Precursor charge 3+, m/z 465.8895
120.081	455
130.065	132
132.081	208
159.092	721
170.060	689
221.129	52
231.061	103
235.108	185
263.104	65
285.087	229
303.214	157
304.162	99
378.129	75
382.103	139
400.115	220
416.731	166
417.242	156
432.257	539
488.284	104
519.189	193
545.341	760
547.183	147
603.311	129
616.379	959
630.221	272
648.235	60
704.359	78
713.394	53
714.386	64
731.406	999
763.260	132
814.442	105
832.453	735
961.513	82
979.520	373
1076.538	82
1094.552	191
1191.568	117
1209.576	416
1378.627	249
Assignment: WDDFTDALERK
Confidence: 99%
Not ruled out: -
Calculated monoisotopic mass: 1394.6466 Da
Error: +0.0 ppm
Matched intensity: 69%
Protein's organism: Trichoplusia ni
Measured neutral mass: 1394.647 Da
What each peak is: 120.081 Imm-F, 159.092 Imm-W, 231.061 int. DD, 235.108 int. DF-CO, 263.104 int. DF, 303.214 y2, 378.129 int. DDF, 416.731 y7++, 432.257 y3, 545.341 y4, 616.379 y5, 713.394 y6-H2O, 714.386 y6-NH3, 731.406 y6, 814.442 y7-H2O, 832.453 y7, 961.513 y8-H2O, 979.520 y8, 1076.538 y9-H2O, 1094.552 y9, 1191.568 y10-H2O, 1209.576 y10

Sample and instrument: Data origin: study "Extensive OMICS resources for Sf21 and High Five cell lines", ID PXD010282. Organisms in this study: Spodoptera frugiperda and Trichoplusia ni. Experimental condition: strain: High Five; material: cells; extract: tryptic peptides, high pH reversed-phase prefractionated; method: MaxQuant Andromeda peak list, HCD FTMS. The protease used was trypsin. Where isotope peaks gave a fragment's charge, it was converted to its singly charged m/z.